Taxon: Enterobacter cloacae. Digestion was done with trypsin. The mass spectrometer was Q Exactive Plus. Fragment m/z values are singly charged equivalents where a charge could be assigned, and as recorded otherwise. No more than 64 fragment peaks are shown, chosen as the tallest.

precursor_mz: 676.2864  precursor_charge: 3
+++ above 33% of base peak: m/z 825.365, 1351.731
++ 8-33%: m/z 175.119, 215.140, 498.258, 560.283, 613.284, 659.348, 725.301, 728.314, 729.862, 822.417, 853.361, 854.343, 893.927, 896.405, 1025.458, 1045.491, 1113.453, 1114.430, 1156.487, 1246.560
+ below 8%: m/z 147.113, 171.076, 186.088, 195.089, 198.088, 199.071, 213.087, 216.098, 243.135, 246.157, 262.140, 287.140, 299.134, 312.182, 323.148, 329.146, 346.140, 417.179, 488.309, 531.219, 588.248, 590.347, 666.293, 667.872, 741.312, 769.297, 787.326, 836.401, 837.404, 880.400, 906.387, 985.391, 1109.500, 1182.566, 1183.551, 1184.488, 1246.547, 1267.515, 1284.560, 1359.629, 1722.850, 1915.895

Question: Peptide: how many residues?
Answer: Length: 17 residues.

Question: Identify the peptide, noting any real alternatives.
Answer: QSFADGHQMEAPDDWHR
Match probability: 0.99
Runners-up: none

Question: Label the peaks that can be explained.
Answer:
175.12  y1
195.09  internal GH
198.09  b2-H2O
199.07  b2-NH3
213.09  internal PD
216.10  b2
312.18  y2
323.15  internal GHQ
346.14  b3-NH3
417.18  b4-NH3
498.26  y3
531.22  b5-H2O
588.25  b6-H2O
613.28  y4
725.30  b7-H2O
728.31  y5
825.37  y6
853.36  b8-H2O
854.34  b8-NH3
896.41  y7
906.39  y15²⁺
985.39  b9-NH3
1113.45  b10-H2O
1114.43  b10-NH3
1156.49  y9
1184.49  b11-H2O
1267.52  y10-NH3
1284.56  y10

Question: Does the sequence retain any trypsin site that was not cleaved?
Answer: None were missed.

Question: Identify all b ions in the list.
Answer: b2.